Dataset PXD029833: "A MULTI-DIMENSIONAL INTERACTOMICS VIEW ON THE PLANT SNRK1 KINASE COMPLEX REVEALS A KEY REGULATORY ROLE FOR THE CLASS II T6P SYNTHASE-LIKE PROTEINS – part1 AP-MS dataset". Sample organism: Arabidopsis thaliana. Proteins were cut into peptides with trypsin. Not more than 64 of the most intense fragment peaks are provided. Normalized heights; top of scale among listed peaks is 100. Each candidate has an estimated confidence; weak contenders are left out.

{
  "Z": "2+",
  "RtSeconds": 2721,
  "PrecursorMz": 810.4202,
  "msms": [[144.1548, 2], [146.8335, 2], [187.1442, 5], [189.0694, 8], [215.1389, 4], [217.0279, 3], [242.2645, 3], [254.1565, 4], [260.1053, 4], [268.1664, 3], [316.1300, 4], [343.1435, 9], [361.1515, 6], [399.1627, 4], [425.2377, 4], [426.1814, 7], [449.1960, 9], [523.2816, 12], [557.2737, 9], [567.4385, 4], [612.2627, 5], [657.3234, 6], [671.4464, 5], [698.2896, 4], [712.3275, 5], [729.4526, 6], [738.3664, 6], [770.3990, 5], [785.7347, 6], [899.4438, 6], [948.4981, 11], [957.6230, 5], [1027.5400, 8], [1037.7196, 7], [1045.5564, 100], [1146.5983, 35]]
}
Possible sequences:
1) GMATLTPPIEGYLEK	0.99
Modified residues: none; Molecular formula: C73H118N16O23S; Calculated mass: 1618.8276 Da; Share of listed intensity explained: 68%; Cleavages seen: 7 of 14; Protein: (thale cress) hypothetical protein (At4g05400, A0A384LFU6); Position in protein: 221-235; Measured neutral mass: 1618.826 Da
Assigned peaks: int. TL-CO 187.1442; b2 189.0694; int. TL 215.1389; b3 260.1053; b4-H2O 343.1435; b4 361.1515; y9++ 523.2816; b6-H2O 557.2737; int. PPIEGY 657.3234; y6 738.3664; y8 948.4981; y9-H2O 1027.5400; y9 1045.5564; y10 1146.5983